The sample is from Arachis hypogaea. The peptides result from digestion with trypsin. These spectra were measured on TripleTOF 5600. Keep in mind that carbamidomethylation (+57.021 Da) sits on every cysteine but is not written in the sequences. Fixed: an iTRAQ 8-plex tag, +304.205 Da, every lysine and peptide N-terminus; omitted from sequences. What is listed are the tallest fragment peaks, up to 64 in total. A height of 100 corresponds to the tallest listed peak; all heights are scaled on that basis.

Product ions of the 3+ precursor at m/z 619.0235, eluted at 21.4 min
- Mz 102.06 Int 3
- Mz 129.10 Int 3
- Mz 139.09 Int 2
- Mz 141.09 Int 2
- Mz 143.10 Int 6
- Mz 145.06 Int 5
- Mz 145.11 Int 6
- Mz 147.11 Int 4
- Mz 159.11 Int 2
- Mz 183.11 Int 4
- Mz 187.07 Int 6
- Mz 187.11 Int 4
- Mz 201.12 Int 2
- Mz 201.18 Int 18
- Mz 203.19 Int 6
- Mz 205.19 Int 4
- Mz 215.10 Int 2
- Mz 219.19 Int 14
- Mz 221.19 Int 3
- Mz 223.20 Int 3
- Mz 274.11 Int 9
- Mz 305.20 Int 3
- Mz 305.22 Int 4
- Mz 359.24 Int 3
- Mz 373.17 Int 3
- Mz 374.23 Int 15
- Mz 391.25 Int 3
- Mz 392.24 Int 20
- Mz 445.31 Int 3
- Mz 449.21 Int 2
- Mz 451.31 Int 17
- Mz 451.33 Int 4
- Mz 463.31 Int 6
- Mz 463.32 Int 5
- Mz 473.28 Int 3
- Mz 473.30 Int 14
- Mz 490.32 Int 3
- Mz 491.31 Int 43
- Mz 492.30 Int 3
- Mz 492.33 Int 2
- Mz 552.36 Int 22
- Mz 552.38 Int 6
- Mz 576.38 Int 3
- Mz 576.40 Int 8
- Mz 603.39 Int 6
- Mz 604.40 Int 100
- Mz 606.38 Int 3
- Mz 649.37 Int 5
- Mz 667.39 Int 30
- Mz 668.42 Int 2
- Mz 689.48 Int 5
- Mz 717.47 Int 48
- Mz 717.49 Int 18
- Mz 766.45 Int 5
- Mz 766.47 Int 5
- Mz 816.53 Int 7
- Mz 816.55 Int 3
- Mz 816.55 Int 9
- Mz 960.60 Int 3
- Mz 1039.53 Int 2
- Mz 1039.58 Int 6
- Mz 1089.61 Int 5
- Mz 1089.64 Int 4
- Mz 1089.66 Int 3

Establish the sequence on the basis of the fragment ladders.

The precursor sits at m/z 619.0235 with charge 3+, so the neutral mass is 1854.049 Da.

y series, read from the C-terminus, beginning at water plus a proton (19.018):
y1 451.31: +432.29 = K(+304.21)
y2 552.36: +101.05 = T
y3 667.39: +115.03 = D
y4 766.45: +99.06 = V
Remainder from the last y ion to MH+: 1088.61 = residues left unassigned

Reading the b ions from the N-terminus, with a proton (1.007) as the start:
b1 392.24: +391.23 = S with the terminal +304.21
b2 491.31: +99.07 = V
b3 604.40: +113.09 = L/I
b4 717.47: +113.07 = L/I
b5 816.55: +99.08 = V
b7 960.60: +144.05 = a gap that may be G + S (this step gives no order)
b8 1089.64: +129.04 = E

So far the sequence reads SVLLV<gap 144.05>EVDTK, with masses in place of the unread parts. Mass does not tell L from I, so L stands for either.

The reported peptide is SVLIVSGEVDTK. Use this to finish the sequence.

SG accounts for the 144.05 gap (calc. 144.053).
Calculated mass 1854.092 Da; observed 1854.049 Da.

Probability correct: 0.99
Peak assignments: 102.06 imm(E), 145.06 int(SG), 159.11 int(VS-CO), 187.07 int(GE), 187.11 int(VS), 215.10 int(VD), 274.11 int(SGE), 305.22 tag ion, 373.17 int(VSGE), 392.24 b1, 451.31 y1, 463.32 a2, 473.30 b2-H2O, 491.31 b2, 552.36 y2, 576.40 a3, 604.40 b3, 649.37 y3-H2O, 667.39 y3, 689.48 a4, 717.47 b4, 766.45 y4, 816.55 b5, 960.60 b7, 1039.58 y7, 1089.64 b8